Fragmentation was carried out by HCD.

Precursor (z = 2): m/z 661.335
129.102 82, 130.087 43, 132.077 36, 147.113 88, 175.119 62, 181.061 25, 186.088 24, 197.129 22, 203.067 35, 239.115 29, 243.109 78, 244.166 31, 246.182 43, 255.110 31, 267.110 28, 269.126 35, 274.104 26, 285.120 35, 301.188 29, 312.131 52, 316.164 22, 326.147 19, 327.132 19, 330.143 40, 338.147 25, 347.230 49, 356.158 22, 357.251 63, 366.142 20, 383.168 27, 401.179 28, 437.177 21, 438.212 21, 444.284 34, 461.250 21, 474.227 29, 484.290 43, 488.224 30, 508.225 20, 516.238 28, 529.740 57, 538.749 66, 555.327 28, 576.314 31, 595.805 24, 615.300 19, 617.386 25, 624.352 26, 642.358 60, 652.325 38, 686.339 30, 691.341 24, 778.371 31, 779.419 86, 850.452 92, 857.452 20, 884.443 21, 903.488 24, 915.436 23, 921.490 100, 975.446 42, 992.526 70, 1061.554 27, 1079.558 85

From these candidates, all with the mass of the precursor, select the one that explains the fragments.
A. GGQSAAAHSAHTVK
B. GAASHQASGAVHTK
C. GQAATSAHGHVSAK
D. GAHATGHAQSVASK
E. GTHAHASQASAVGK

GGQSAAAHSAHTVK, option A.

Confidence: near certain
Ion assignments: 129.102 [y1-H2O], 130.087 [y1-NH3], 147.113 [y1], 186.088 [int. GQ], 239.115 [int. HT], 243.109 [b3], 246.182 [y2], 312.131 [b4-H2O], 330.143 [b4], 347.230 [y3], 383.168 [b5-H2O], 401.179 [b5], 461.250 [y9^2+], 484.290 [y4], 488.224 [b11^2+], 529.740 [b12-H2O^2+], 538.749 [b12^2+], 555.327 [y5], 595.805 [y12-NH3^2+], 624.352 [y6-H2O], 642.358 [y6], 652.325 [precursor-H2O^2+], 779.419 [y7], 850.452 [y8], 903.488 [y9-H2O], 921.490 [y9], 975.446 [b11], 992.526 [y10], 1061.554 [y11-H2O], 1079.558 [y11]